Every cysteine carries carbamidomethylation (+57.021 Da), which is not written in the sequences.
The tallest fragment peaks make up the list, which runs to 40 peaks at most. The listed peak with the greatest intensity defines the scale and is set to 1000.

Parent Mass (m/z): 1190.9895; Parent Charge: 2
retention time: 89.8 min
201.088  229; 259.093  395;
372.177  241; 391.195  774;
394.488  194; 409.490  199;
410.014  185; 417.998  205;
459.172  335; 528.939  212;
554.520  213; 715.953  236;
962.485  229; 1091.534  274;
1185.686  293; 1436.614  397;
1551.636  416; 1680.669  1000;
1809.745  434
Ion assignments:
b2 201.088
internal EE 259.093
internal EEL 372.177
y3 391.195
b4 459.172
y8 962.485
y9 1091.534
y12 1436.614
y13 1551.636
y14 1680.669
y15 1809.745
Candidates, best first:
- AEEELEEDDDDELDETLSER - 90%
Mods: none
Molecular formula: C94H145N23O49
Monoisotopic mass: 2379.9561 Da
Precursor error: +3.5 ppm
Bond coverage: 9 of 19
Source protein: Mitochondrial import receptor subunit TOM22 homolog (Tomm22, Q9CPQ3)
Residues: 28-47
Order taken from the database: A1-E2, L13-L17, S18-R20

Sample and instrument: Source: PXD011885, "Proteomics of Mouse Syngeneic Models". Biological source: Mus musculus. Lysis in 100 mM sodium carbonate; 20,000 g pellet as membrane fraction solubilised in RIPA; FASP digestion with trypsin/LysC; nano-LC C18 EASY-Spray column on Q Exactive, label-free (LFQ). Sample conditions: strain: F9; tumor type: teratocarcinoma; extract: membrane-enriched fraction. Digestion: trypsin. Fragment spectra were generated by HCD and measured on Q Exactive.